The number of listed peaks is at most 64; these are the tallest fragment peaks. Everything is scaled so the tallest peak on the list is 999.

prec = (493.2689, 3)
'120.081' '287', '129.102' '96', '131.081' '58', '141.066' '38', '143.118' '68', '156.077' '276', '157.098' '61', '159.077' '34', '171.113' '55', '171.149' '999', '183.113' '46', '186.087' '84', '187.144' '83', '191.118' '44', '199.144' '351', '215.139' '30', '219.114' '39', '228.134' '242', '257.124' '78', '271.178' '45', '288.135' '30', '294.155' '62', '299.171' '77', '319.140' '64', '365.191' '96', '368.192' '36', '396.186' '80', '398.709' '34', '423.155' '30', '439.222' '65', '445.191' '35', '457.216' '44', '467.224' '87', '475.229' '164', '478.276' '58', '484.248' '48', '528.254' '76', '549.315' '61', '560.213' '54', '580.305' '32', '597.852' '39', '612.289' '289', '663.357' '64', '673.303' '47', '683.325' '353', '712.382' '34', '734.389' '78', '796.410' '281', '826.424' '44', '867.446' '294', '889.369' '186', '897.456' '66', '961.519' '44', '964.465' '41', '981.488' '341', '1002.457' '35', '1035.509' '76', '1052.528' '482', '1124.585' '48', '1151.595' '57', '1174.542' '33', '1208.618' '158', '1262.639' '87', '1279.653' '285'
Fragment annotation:
internal GV-CO: 129.10
internal VA-CO: 143.12
y1: 156.08
internal GV: 157.10
internal VA: 171.11
a2: 171.15
internal AN: 186.09
b2: 199.14
internal VAG: 228.13
internal ANA: 257.12
internal HK[Formyl]: 294.16
internal NAL: 299.17
y2: 319.14
internal AHK[Formyl]: 365.19
y6++: 398.71
y3-H2O: 457.22
y3: 475.23
internal LAHK[Formyl]: 478.28
internal AHK[Formyl]Y: 528.25
y4: 612.29
y5: 683.33
y6: 796.41
y7: 867.45
y8-NH3: 964.47
y8: 981.49
y9-NH3: 1035.51
y9: 1052.53
y10: 1151.60
y11: 1208.62
y12-NH3: 1262.64
y12: 1279.65
ID: VVAGVANALAHK[Formyl]YH
Confidence in the match: probable, 90%
PTMs: formylation on K12
Molecular formula: C67H104N20O18
Theoretical neutral mass: 1476.7837 Da
Precursor error: +0.8 ppm
Bonds covered: 12 of 13
Observed mass: 1476.785 Da
Stretches of unproven order: none

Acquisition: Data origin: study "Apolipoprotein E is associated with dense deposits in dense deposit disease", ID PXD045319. Sample origin: Homo sapiens. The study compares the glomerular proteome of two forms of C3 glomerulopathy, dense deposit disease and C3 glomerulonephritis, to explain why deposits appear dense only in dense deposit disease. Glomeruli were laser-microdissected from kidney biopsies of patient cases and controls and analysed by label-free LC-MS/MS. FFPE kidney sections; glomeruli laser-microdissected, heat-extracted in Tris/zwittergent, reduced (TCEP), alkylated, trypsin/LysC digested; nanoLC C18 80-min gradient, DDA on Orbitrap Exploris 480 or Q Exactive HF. For digestion, trypsin was used.